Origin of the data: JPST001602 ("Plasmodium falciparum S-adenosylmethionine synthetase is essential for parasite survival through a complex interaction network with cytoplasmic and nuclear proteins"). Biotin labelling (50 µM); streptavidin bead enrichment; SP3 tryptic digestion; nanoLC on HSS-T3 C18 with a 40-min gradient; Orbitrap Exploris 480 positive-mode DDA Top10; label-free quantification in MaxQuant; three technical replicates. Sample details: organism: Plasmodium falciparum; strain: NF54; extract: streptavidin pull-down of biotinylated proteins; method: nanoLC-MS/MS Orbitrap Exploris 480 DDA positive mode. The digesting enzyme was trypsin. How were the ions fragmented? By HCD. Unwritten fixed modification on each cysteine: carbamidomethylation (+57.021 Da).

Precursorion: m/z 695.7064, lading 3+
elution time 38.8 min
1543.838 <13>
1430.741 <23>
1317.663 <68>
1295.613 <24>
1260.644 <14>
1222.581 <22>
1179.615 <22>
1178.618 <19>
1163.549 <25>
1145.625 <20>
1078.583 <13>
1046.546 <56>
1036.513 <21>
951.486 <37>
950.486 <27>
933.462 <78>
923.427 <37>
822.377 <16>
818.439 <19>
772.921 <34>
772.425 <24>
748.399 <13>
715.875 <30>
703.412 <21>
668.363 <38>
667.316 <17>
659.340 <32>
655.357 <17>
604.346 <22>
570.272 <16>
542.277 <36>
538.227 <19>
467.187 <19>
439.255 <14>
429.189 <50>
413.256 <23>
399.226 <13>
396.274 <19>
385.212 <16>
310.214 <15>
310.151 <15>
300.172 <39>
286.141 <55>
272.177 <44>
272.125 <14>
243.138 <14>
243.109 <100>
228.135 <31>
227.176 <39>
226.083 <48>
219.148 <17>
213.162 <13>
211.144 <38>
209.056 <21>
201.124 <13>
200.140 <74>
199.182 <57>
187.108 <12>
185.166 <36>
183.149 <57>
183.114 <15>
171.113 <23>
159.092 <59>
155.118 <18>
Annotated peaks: 243.109: b2; 933.462: y8; 1317.663: y12; 159.092: immonium W; 1046.546: y9; 286.141: int. IGD; 429.189: b3; 226.083: b2-NH3; 542.277: b4; 772.921: y14 2+ iso1; 659.340: y12 2+; 715.875: y13 2+; 772.425: y14 2+; 413.256: int. WIL; 1430.741: y13; 604.346: y5; 703.412: y6; 1145.625: y10; 818.439: y7; 655.357: b5; 385.212: int. IGDV; 1260.644: y11; 272.125: int. GDV; 1543.838: y14; 399.226: int. LIGD
Leading candidate: NQWILIGDVIDDVNTNKK
Reliability: confident, 99%
PTMs: none
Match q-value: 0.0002
Order taken from the database: N1-Q2, N14-K18